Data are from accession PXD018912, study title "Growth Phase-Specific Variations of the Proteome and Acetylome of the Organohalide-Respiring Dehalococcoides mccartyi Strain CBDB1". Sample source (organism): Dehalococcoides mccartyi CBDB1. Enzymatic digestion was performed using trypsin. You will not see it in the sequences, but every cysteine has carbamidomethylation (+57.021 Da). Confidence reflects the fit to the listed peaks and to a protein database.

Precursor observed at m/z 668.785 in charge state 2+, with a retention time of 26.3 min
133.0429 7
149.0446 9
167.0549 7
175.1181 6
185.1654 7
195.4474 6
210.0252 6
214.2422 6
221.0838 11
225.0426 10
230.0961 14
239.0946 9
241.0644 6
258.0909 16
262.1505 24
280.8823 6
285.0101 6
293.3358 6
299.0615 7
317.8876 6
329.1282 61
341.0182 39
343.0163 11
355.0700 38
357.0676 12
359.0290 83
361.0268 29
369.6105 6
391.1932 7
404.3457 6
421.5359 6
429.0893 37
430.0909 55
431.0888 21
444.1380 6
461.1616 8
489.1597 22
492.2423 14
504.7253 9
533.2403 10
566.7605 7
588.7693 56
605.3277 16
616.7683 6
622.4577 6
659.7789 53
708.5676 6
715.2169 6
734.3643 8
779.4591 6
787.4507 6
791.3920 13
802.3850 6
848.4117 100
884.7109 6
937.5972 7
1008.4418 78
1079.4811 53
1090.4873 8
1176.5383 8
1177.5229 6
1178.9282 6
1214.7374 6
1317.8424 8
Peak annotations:
133.0429	a(1)
175.1181	y(1)
230.0961	a(2)
258.0909	b(2)
262.1505	y(2)
329.1282	b(3)
391.1932	y(3)
461.1616	a(4)
489.1597	b(4)
492.2423	y(4)
504.7253	y(9) 2+
588.7693	y(11) 2+
605.3277	y(5)
659.7789	p-H2O 2+
734.3643	y(6)
791.3920	y(7)
848.4117	y(8)
1008.4418	y(9)
1079.4811	y(10)
1176.5383	y(11)
First choice: CPACGGELTESR
Conf.: 0.99
Mods: only the fixed ones
Elemental formula: C51H85N17O21S2
Theoretical neutral mass: 1335.5547 Da
Matched intensity: 50%
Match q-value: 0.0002
Organism: Dehalococcoides mccartyi